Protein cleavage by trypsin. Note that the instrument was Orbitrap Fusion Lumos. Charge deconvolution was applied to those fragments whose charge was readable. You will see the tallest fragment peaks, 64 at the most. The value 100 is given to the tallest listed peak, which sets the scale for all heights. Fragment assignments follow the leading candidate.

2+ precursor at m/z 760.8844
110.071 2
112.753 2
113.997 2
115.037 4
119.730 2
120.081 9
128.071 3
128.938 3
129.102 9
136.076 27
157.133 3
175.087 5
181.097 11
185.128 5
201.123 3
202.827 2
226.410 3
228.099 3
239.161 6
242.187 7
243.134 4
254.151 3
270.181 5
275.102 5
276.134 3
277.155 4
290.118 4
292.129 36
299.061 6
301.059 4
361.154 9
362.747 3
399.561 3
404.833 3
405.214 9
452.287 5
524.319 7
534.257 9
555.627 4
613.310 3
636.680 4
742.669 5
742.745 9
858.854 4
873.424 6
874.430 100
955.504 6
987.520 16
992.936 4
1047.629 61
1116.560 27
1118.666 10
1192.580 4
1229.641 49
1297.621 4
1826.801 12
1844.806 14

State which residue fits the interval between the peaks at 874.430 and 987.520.
The residue matching the gap of 113.090 is leucine or isoleucine (L/I), residue mass 113.084.

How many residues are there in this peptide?
Its length is 12 residues.

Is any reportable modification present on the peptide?
Yes, it carries a heavy SILAC label on R12.

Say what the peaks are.
185.128 (y1+ +R[Label:13C(6)15N(4)]) | 874.430 (y7+) | 987.520 (y8+ +I) | 1116.560 (y9+ +E) | 1229.641 (y10+ +L) | 292.129 (b2+ +YQ) | 405.214 (b3+ +L) | 534.257 (b4+ +E) | 275.102 (b2-NH3+) | 243.134 (int(LE)) | 120.081 (imm. F) | 136.076 (imm. Y)

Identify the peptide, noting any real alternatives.
1. YQLEIPENFTTR[Label:13C(6)15N(4)] (99%)

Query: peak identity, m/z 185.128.
What appears at m/z 185.128 is y1+, namely the last residue (R), charge 1+.

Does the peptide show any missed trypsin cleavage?
None were missed.

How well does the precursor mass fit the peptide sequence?
The deviation from the calculated m/z of 760.8846 is -0.2 ppm.